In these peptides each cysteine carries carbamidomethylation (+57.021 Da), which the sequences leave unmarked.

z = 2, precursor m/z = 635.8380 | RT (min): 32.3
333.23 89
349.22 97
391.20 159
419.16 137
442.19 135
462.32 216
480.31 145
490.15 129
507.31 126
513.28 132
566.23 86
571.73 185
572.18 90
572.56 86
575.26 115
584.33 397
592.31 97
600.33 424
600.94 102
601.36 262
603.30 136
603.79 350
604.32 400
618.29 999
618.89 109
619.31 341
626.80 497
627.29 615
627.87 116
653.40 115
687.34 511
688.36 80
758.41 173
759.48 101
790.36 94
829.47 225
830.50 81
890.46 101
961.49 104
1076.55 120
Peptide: LVASAAASPAEQR
How sure: 90%
Chemical formula: C53H91N17O19; Mass error: -4.9 ppm; Share of listed intensity explained: 36%; Bonds covered: 4 of 12; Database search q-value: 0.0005
Fragment ions:
627.29  precursor-H2O++
687.34  y6
600.33  y5
584.33  b7
829.47  y8
758.41  y7
442.19  b5
513.28  b6
653.40  b8-H2O
759.48  y7 13C
566.23  b7-H2O
830.50  y8 13C
688.36  y6 13C

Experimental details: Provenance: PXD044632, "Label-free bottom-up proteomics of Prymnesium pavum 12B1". Taxon: Prymnesium parvum. Conditions of this sample: strain: 12B1; material: lyophilized cell pellet; extract: tryptic peptides (urea/SDS lysate). Digest: trypsin. Which instrument and fragmentation? Orbitrap Fusion and CID. Fragment m/z values are accurate only to about 0.5.